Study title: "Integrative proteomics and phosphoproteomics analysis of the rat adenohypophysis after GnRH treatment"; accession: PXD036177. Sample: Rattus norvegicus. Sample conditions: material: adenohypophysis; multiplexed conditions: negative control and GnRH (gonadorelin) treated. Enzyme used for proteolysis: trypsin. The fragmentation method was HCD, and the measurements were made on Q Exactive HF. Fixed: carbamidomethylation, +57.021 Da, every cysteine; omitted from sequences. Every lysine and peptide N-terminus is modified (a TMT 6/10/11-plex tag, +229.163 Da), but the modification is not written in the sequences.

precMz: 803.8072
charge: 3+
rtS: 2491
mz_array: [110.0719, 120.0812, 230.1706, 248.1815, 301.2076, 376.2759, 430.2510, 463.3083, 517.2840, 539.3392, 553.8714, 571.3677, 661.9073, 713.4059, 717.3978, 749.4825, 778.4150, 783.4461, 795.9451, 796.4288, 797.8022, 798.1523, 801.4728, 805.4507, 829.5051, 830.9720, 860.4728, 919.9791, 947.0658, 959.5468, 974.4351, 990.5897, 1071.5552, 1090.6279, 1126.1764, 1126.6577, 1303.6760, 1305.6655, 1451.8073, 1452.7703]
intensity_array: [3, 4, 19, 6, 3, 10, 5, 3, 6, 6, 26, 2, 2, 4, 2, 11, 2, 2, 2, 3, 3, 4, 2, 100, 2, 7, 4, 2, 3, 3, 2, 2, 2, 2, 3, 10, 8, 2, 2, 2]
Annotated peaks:
m/z 376.2759: y1+
m/z 539.3392: y2+
m/z 749.4825: y4+
m/z 553.8714: y5++
m/z 661.9073: y7++
m/z 947.0658: y12++
m/z 990.5897: y13++
m/z 301.2076: b1+
m/z 430.2510: b2+
m/z 517.2840: b3+
m/z 713.4059: b5+
m/z 860.4728: b6+
m/z 959.5468: b7+
m/z 1303.6760: b10+
m/z 830.9720: b11++
m/z 797.8022: parent-H2O+++
m/z 120.0812: immonium F
m/z 230.1706: whole tag
Peptide call: AESPVFVQTDKPIYK
Assignment confidence: 99%
Runners-up: none in contention
PTMs: only the fixed ones
Elemental formula: C104[13C]12H184N21[15N]3O30
Calculated mass: 2408.3924 Da
Precursor mass error: +3.1 ppm
Intensity explained: 44%
Bonds covered: 11 of 14
Precursor neutral mass: 2408.400 Da